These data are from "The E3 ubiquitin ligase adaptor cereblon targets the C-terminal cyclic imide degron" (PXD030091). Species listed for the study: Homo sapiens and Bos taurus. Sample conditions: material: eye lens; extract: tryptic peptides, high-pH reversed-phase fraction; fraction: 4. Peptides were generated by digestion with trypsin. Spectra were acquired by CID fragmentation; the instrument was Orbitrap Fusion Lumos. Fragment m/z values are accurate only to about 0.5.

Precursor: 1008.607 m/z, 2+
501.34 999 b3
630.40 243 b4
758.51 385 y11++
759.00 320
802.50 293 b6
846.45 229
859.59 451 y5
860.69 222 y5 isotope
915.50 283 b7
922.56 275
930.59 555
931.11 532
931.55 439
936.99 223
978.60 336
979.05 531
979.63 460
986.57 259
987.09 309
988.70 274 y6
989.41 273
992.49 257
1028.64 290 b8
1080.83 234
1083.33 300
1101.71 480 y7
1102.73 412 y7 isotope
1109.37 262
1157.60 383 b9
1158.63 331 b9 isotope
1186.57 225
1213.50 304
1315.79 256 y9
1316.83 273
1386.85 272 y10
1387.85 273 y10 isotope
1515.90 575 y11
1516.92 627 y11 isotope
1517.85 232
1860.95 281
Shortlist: {"(+229.16)-GVDEATIIEILTK(+229.16)R": 0.99}
Calculated mass: 2015.2032 Da | Share of listed intensity explained: 50% | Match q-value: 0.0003 | Observed mass: 2015.199 Da | Order not fixed by the main ion series: G1-D3, I10-R14